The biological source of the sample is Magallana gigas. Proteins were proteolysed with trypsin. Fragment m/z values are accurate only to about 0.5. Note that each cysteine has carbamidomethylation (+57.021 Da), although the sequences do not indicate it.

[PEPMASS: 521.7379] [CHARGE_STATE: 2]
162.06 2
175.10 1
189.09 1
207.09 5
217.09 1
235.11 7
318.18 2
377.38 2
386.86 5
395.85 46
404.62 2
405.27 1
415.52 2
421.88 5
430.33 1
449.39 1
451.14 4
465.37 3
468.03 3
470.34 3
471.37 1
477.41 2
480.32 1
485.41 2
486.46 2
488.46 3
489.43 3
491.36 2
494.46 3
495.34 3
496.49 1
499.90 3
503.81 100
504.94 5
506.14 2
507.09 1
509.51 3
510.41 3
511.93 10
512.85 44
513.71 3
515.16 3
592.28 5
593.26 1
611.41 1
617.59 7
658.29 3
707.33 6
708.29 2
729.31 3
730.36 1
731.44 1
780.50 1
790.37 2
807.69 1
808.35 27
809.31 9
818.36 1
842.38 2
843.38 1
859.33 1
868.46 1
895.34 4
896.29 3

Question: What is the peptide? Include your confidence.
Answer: FSTDSQTEK
Confidence: near certain

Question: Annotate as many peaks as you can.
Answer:
y7-H2O++: 395.85
precursor-H2O++: 512.85
y7: 808.35
y7 isotope: 809.31
b2: 235.11
y6: 707.33
y5: 592.28
a2: 207.09
b4: 451.14
y8: 895.34
b8: 896.29
y7++: 404.62
y6 isotope: 708.29
b3-H2O: 318.18
y5 isotope: 593.26

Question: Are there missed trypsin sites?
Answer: No.